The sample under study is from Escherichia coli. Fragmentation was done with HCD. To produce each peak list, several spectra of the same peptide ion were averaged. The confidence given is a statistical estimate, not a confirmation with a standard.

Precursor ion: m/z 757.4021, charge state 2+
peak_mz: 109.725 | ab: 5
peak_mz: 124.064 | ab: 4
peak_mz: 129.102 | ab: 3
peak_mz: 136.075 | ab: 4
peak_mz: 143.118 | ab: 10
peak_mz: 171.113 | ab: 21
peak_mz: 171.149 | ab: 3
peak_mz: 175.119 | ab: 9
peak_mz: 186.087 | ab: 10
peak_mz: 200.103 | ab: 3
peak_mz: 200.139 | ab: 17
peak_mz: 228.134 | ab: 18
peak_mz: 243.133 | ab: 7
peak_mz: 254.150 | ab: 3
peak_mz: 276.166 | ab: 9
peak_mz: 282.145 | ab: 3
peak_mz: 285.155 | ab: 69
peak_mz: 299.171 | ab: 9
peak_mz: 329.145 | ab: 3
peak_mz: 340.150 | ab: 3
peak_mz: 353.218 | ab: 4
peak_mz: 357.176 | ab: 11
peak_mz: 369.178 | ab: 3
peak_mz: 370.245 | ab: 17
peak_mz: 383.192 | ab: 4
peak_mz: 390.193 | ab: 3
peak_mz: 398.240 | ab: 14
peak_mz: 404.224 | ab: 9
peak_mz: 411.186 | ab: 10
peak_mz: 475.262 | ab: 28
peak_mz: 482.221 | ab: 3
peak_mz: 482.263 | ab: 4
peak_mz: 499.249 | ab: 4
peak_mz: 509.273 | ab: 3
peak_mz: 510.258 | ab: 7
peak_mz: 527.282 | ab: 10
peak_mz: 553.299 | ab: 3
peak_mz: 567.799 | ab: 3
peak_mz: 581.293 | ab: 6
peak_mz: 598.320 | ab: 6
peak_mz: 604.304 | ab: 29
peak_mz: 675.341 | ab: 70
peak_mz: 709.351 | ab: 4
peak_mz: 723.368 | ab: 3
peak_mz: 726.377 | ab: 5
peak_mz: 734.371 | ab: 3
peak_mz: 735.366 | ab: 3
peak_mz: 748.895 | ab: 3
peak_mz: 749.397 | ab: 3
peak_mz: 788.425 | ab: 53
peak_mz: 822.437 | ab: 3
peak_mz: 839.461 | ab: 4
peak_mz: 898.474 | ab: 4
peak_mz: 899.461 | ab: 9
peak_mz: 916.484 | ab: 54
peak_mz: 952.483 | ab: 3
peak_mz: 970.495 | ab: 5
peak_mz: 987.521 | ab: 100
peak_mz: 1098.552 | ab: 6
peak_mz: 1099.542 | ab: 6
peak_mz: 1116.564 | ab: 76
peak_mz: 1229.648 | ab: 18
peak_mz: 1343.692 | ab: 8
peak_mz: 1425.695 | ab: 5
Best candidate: VANLEAQLAEAQTR (99%)
Elemental formula: C63H108N20O23
From protein: Protein GrpE (grpE, P09372)
Organism: Escherichia coli
Residues whose order the peaks leave open: V1-A2
Peak labels:
peak_mz: 109.725 | ab: 5 | annotation: none
peak_mz: 124.064 | ab: 4 | annotation: none
peak_mz: 129.102 | ab: 3 | annotation: none
peak_mz: 136.075 | ab: 4 | annotation: none
peak_mz: 143.118 | ab: 10 | annotation: a2
peak_mz: 171.113 | ab: 21 | annotation: b2
peak_mz: 171.149 | ab: 3 | annotation: none
peak_mz: 175.119 | ab: 9 | annotation: y1
peak_mz: 186.087 | ab: 10 | annotation: int(AN)
peak_mz: 200.103 | ab: 3 | annotation: int(AQ)
peak_mz: 200.139 | ab: 17 | annotation: int(NL-CO)
peak_mz: 228.134 | ab: 18 | annotation: int(NL)
peak_mz: 243.133 | ab: 7 | annotation: int(LE)
peak_mz: 254.150 | ab: 3 | annotation: none
peak_mz: 276.166 | ab: 9 | annotation: y2
peak_mz: 282.145 | ab: 3 | annotation: none
peak_mz: 285.155 | ab: 69 | annotation: b3
peak_mz: 299.171 | ab: 9 | annotation: int(ANL)
peak_mz: 329.145 | ab: 3 | annotation: int(EAQ)
peak_mz: 340.150 | ab: 3 | annotation: none
peak_mz: 353.218 | ab: 4 | annotation: none
peak_mz: 357.176 | ab: 11 | annotation: int(NLE)
peak_mz: 369.178 | ab: 3 | annotation: none
peak_mz: 370.245 | ab: 17 | annotation: a4
peak_mz: 383.192 | ab: 4 | annotation: none
peak_mz: 390.193 | ab: 3 | annotation: none
peak_mz: 398.240 | ab: 14 | annotation: b4
peak_mz: 404.224 | ab: 9 | annotation: y3
peak_mz: 411.186 | ab: 10 | annotation: none
peak_mz: 475.262 | ab: 28 | annotation: y4
peak_mz: 482.221 | ab: 3 | annotation: none
peak_mz: 482.263 | ab: 4 | annotation: none
peak_mz: 499.249 | ab: 4 | annotation: none
peak_mz: 509.273 | ab: 3 | annotation: b5-H2O
peak_mz: 510.258 | ab: 7 | annotation: b5-NH3
peak_mz: 527.282 | ab: 10 | annotation: b5
peak_mz: 553.299 | ab: 3 | annotation: none
peak_mz: 567.799 | ab: 3 | annotation: none
peak_mz: 581.293 | ab: 6 | annotation: b6-NH3
peak_mz: 598.320 | ab: 6 | annotation: b6
peak_mz: 604.304 | ab: 29 | annotation: y5
peak_mz: 675.341 | ab: 70 | annotation: y6
peak_mz: 709.351 | ab: 4 | annotation: b7-NH3
peak_mz: 723.368 | ab: 3 | annotation: none
peak_mz: 726.377 | ab: 5 | annotation: b7
peak_mz: 734.371 | ab: 3 | annotation: none
peak_mz: 735.366 | ab: 3 | annotation: none
peak_mz: 748.895 | ab: 3 | annotation: precursor-NH3²⁺
peak_mz: 749.397 | ab: 3 | annotation: precursor-NH3²⁺ isotope
peak_mz: 788.425 | ab: 53 | annotation: y7
peak_mz: 822.437 | ab: 3 | annotation: b8-NH3
peak_mz: 839.461 | ab: 4 | annotation: b8
peak_mz: 898.474 | ab: 4 | annotation: y8-H2O
peak_mz: 899.461 | ab: 9 | annotation: y8-NH3
peak_mz: 916.484 | ab: 54 | annotation: y8
peak_mz: 952.483 | ab: 3 | annotation: none
peak_mz: 970.495 | ab: 5 | annotation: y9-NH3
peak_mz: 987.521 | ab: 100 | annotation: y9
peak_mz: 1098.552 | ab: 6 | annotation: y10-H2O
peak_mz: 1099.542 | ab: 6 | annotation: y10-NH3
peak_mz: 1116.564 | ab: 76 | annotation: y10
peak_mz: 1229.648 | ab: 18 | annotation: y11
peak_mz: 1343.692 | ab: 8 | annotation: y12
peak_mz: 1425.695 | ab: 5 | annotation: none